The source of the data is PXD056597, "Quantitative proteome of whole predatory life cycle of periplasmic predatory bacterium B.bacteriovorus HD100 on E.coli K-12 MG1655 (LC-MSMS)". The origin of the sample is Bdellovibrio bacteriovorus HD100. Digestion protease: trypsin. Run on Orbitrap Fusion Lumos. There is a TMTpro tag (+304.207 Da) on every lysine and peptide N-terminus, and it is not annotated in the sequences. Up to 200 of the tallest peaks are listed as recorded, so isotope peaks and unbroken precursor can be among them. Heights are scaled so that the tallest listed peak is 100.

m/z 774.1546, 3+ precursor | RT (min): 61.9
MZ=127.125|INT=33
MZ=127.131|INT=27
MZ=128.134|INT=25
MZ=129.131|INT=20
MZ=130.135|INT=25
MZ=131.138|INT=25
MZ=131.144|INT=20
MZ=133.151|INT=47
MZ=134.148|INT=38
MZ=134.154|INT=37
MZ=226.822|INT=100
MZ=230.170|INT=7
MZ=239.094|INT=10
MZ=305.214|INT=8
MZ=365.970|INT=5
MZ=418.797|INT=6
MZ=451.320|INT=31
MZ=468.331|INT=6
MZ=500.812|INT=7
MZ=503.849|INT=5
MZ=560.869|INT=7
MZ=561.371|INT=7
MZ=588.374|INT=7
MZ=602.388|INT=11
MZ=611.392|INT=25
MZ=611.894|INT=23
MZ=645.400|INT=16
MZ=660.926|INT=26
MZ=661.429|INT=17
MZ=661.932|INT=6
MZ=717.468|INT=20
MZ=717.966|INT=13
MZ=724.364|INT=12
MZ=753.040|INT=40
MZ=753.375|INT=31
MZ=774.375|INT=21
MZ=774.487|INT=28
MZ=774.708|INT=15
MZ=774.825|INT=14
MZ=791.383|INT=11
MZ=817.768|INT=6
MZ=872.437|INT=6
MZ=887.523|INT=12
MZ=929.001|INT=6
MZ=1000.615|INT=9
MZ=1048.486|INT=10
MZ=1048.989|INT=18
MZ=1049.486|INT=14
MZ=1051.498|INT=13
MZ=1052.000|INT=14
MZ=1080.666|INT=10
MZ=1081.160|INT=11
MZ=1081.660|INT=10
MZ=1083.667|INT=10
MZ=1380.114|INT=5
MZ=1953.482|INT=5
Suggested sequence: KVVANTVLLEGHK
Match probability: 99%
Precursor error: -1.7 ppm
Cleavages seen: 10 of 12
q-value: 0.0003
From protein: Endonuclease MutS2 (mutS, Q6MNH7)
Protein positions: 310-322
Measured neutral mass: 2319.442 Da
Order not fixed by the main ion series: K1-V2, L9-E10
Annotated peaks: 133.151 tag reporter, 134.148 tag reporter, 134.154 tag reporter, 127.125 tag reporter, 451.320 y1, 127.131 tag reporter, 660.926 b7++, 611.392 b6++, 128.134 tag reporter, 131.138 tag reporter, 130.135 tag reporter, 611.894 b6++ iso1, 131.144 tag reporter, 717.468 b8++, 129.131 tag reporter, 661.429 b7++ iso1, 645.400 y3, 717.966 b8++ iso1, 887.523 y5, 602.388 b6-H2O++, 1000.615 y6, 305.214 cleaved tag, 500.812 y6++, 561.371 b5++ iso1, 588.374 y2, 560.869 b5++, 468.331 b3++, 661.932 b7++ iso2, 418.797 b2++, 503.849 b4++